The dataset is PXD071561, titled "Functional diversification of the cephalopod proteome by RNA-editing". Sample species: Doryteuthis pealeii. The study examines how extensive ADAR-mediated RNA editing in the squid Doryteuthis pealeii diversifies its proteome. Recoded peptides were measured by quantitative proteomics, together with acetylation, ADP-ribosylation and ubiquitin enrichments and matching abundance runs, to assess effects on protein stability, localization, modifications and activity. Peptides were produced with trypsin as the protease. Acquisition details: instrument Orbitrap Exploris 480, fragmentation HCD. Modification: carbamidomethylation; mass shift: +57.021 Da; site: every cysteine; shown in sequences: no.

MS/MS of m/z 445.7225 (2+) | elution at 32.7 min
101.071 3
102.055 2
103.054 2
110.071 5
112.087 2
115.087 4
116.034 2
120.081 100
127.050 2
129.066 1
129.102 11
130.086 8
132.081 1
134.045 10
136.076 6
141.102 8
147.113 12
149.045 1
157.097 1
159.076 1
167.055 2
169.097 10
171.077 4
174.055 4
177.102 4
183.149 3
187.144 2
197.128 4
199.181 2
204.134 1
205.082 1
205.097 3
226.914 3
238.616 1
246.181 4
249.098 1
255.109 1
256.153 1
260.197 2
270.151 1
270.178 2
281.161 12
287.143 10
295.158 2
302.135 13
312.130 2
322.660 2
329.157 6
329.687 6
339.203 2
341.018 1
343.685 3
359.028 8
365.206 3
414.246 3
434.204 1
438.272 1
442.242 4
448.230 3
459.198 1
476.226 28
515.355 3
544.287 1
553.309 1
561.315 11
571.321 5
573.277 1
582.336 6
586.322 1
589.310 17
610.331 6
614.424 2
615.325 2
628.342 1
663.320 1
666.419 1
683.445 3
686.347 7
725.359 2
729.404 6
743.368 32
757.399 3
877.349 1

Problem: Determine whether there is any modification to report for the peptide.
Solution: No reportable modification.

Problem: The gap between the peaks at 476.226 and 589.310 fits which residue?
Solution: A residue mass of 113.084, that of leucine or isoleucine (L/I), matches the observed gap of 113.084.

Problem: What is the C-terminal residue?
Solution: Aspartate, written D.

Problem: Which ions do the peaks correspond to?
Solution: 120.081 immonium F, 743.368 y7, 476.226 b4, 589.310 b5, 302.135 y3, 561.315 a5, 169.097 int PA, 134.045 y1, 141.102 int PA-28, 686.347 y6, 729.404 a7, 329.157 int GDR, 571.321 y5, 442.242 int GDRI, 177.102 a2, 343.685 b6^2+, 448.230 a4, 757.399 b7, 205.097 b2, 725.359 y7-18, 295.158 b5^2+, 112.087 immonium R-17, 116.034 y1-18, 205.082 y2, 553.309 y5-18, 238.616 b4^2+, 459.198 b4-17

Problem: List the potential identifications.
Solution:
1) FGDRIPAD - very strong, 99%

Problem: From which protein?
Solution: Sodium/potassium-transporting ATPase subunit alpha (A4LAB2), residues 200 to 207.

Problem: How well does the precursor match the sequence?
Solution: Theoretical m/z 445.7220; mass error +1.2 ppm.